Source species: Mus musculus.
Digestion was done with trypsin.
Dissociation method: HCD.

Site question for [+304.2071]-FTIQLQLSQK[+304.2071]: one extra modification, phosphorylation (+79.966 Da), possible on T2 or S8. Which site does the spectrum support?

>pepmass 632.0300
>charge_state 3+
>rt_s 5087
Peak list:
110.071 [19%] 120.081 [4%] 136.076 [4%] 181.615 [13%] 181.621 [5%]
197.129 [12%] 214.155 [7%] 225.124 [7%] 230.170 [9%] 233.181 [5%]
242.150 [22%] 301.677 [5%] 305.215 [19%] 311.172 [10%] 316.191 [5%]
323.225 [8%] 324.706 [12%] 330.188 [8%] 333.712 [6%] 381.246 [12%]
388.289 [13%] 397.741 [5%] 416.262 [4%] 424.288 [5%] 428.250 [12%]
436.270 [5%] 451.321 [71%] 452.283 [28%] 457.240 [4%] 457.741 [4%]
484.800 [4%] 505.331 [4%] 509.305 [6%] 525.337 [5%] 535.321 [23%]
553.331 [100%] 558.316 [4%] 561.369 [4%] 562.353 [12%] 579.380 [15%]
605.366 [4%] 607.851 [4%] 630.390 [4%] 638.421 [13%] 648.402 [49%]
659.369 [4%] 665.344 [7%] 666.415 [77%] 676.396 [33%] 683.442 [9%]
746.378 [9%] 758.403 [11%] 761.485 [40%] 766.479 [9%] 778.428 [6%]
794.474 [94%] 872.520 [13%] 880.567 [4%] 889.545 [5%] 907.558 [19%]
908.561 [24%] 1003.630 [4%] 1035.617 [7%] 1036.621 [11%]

It sits on S8: [+304.2071]-FTIQLQLS[+79.9663]QK[+304.2071]. Supporting ion data: b2 at 553.331, b4 at 794.474 and b6 at 1035.617. Fit: S8, not T2.

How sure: 0.99
Peak identities: 451.321 [y1], 579.380 [y2], 746.378 [y3], 452.283 [b1], 553.331 [b2], 666.415 [b3], 794.474 [b4], 907.558 [b5], 1035.617 [b6], 561.369 [y2-H2O], 562.353 [y2-NH3], 324.706 [y3-H3PO4++], 761.485 [y4-H3PO4], 381.246 [y4-H3PO4++], 535.321 [b2-H2O], 648.402 [b3-H2O], 889.545 [b5-H2O], 424.288 [a1], 525.337 [a2], 638.421 [a3], 766.479 [a4], 214.155 [int(IQ-CO)], 242.150 [int(IQ)], 120.081 [immonium F], 305.215 [tag ion]